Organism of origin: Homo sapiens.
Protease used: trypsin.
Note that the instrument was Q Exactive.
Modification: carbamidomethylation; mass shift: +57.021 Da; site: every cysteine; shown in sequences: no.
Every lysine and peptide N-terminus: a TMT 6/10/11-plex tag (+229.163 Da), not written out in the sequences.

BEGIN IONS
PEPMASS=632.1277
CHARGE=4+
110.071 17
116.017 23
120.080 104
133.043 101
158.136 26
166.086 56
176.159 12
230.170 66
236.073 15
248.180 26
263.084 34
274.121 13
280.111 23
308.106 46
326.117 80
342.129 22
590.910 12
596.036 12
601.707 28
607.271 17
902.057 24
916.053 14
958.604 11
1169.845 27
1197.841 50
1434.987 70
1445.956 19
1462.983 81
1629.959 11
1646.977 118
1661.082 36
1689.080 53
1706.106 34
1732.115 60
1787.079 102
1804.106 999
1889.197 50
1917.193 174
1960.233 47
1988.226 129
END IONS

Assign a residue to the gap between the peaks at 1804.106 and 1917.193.
They sit 113.087 apart, and that matches leucine or isoleucine (L/I) (residue mass 113.084).

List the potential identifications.
RKPKPPAPEDLAVICF
Confidence: firm, 99%
Could also be: nothing close

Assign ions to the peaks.
y1 (166.086), y2 (326.117), b4 (1197.841), b7 (1462.983), b9 (1689.080), b10 (1804.106), b11 (1917.193), b12 (1988.226), y2-H2O (308.106), b4-NH3^2+ (590.910), b7-NH3 (1445.956), b10-NH3 (1787.079), a4 (1169.845), a7 (1434.987), a9 (1661.082), a11 (1889.197), a12 (1960.233), int. IC (274.121), int. PED (342.129), int. PPAPED (607.271), imm. F (120.080), imm. C(cam) (133.043), tag ion (230.170)

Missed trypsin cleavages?
Missed sites: 1, after R1.

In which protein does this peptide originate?
Long-chain-fatty-acid--CoA ligase 1 (ACSL1, P33121), residues 260 to 275.

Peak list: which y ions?
y1 and y2.